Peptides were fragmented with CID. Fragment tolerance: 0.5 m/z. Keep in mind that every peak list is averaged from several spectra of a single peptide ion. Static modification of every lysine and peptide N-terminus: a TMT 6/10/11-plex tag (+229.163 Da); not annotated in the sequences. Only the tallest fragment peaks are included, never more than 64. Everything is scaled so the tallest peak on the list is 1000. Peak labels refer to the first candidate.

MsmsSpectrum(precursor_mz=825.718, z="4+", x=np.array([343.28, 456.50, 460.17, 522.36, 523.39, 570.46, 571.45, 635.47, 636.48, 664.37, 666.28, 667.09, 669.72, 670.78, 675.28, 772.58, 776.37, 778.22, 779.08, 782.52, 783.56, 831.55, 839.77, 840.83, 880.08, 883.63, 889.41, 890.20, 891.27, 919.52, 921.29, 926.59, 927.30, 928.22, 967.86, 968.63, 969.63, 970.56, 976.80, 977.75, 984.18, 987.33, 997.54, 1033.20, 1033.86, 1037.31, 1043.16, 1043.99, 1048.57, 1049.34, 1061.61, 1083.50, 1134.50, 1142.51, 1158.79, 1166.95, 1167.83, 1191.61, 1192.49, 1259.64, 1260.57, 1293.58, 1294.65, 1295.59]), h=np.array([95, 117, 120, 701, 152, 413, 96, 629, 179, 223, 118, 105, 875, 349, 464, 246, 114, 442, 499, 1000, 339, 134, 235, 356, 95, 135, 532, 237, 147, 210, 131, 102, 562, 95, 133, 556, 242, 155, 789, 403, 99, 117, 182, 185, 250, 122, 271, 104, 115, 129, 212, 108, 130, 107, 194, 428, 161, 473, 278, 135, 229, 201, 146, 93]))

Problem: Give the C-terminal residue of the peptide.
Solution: R = arginine.

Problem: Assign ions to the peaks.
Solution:
522.36 y4
635.47 y5 +L
782.52 y6 +F
919.52 y7 +H
669.72 y15(3+)
1061.61 y16(2+) +D
1166.95 y18(2+) +PI
778.22 y18(3+)
343.28 b1 +I
456.50 b2 +I
570.46 b3 +N
968.63 b7
976.80 b14(2+)
1033.20 b15(2+) +I
1191.61 b18(2+) +TTN
889.41 b20(3+) +HF
927.30 b21(3+) +L
967.86 b14-18(2+)
1259.64 y20(2+) or b19(2+)
523.39 y4 13C
571.45 b3 13C
636.48 y5 13C
783.56 y6 13C
969.63 b7 13C

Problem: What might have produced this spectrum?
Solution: IINVIGEPIDEKGDITTNHFLPIHR
Conf.: 99%
Alternatives: none found